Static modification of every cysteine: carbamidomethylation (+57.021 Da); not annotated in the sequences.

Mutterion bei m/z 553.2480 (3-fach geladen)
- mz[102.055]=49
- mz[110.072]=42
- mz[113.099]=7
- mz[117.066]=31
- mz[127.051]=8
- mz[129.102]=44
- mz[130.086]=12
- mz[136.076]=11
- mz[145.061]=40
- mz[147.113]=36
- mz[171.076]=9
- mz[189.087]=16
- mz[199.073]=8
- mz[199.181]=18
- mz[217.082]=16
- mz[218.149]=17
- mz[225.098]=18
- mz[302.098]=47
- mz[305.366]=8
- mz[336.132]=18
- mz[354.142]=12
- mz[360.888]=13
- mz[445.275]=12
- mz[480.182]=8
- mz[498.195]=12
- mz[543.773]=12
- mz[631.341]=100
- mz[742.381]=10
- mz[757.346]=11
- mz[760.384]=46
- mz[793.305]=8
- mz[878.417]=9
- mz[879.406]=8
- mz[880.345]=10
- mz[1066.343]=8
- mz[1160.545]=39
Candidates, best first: {"GSESHPDTSEGENLAK": "probable"}
Formula: C66H104N20O30 | Monoisotopic mass: 1656.7227 Da | Explained intensity: 82% | Bond coverage: 7 of 15
Ion assignments:
102.06	immonium E
110.07	immonium H
117.07	a2+
127.05	b2-H2O+
129.10	y1-H2O+
130.09	y1-NH3+
145.06	b2+
147.11	y1+
171.08	TS-H2O internal
189.09	TS internal
199.07	SE-H2O internal
217.08	SE internal
218.15	y2+
225.10	SH internal
336.13	ESH-H2O internal
354.14	ESH internal
445.28	y4+
480.18	b5-H2O+
498.20	b5+
631.34	y6+
742.38	y7-H2O+
757.35	y14++
760.38	y7+
793.31	b8-H2O+
880.35	b9-H2O+
1160.55	y11+

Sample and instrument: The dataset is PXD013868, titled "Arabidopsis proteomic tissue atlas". Source species: Arabidopsis thaliana. Experimental condition: strain: Columbia-0; genotype: wild type. Digestion protease: trypsin. How were the spectra acquired? On Q Exactive HF, using HCD.